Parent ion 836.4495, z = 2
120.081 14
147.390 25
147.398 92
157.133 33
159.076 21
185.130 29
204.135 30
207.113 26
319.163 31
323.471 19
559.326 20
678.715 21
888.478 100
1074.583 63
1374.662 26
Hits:
- ALLDGQSVSIEALNNK - 0.90
Mods: none | Elemental formula: C71H122N20O26 | Error: +0.3 ppm | Bonds covered: 5 of 15 | Neutral mass: 1670.884 Da | Residues the ladder does not order: A1-L2, D4-Q6, S7-V8, S9-E11, A12-K16
Peak labels: 888.48 is y8, 1074.58 is y10, 157.13 is a2, 185.13 is b2, 1374.66 is y13, 559.33 is y5

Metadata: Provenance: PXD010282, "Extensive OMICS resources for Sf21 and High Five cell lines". Species listed for the study: Spodoptera frugiperda and Trichoplusia ni. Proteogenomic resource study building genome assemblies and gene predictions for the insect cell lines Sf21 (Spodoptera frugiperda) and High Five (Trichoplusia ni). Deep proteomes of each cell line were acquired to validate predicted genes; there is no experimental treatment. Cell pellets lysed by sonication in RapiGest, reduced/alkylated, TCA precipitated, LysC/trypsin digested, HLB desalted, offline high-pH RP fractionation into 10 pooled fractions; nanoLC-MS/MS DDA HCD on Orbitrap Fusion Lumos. Conditions of this sample: strain: High Five; material: cells; extract: tryptic peptides, high pH reversed-phase prefractionated; method: MaxQuant Andromeda peak list, HCD FTMS. The sample was digested using trypsin. Fragment m/z values are singly charged equivalents where a charge could be assigned, and as recorded otherwise.